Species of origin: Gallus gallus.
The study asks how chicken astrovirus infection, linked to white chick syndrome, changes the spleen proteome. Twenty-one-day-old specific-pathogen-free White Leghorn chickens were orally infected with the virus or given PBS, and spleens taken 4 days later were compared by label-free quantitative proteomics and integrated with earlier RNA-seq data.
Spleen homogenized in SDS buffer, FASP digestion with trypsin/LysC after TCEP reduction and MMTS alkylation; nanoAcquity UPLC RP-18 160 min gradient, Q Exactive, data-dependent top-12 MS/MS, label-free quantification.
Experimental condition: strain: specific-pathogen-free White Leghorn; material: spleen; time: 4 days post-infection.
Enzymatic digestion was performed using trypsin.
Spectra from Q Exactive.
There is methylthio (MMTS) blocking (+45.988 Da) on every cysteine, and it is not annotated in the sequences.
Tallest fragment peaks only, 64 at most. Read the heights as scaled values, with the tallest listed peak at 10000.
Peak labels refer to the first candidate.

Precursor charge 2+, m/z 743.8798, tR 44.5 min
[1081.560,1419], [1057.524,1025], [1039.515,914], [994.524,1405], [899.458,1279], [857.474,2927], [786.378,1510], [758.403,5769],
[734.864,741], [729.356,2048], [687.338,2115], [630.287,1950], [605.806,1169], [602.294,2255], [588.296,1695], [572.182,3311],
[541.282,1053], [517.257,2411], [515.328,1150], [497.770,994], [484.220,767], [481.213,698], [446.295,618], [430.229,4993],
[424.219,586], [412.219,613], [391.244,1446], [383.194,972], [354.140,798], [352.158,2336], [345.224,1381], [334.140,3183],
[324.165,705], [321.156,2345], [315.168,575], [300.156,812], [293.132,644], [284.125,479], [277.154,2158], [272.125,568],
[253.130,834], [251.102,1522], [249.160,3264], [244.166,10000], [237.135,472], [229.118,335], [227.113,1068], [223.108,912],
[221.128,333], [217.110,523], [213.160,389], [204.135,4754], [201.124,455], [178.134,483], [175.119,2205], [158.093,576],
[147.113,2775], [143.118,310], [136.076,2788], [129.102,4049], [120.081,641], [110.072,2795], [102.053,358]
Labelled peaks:
ion	m/z
y1 +K	147.113
y2 +G	204.135
y4 +PE	430.229
y5 +S	517.257
y6 +A	588.296
y8 +GI	758.403
y9 +V	857.474
y10 +H	994.524
y10^2	497.770
y11 +S	1081.560
y11^2	541.282
y12^2 +E	605.806
y13^2 +Y	687.338
b2 +IY	277.154
b5 +ESH	630.287
b6 +V	729.356
b7 +G	786.378
b8 +I	899.458
b10 +AS	1057.524
y1-18	129.102
y3-18	315.168
y4-18	412.219
b10-18	1039.515
a2	249.160
a5	602.294
precursor-18^2	734.864
internal-HV	237.135
internal-PEG	284.125
internal-SHV	324.165
internal-ESH	354.140
imm H	110.072
imm Y	136.076
Candidates, best first:
* IYESHVGIASPEGK - 0.99
PTMs: none
Formula: C66H103N17O22
Precursor mass error: -0.9 ppm
Explained intensity: 60%
Bond coverage: 12 of 13
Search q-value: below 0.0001
Species: Gallus gallus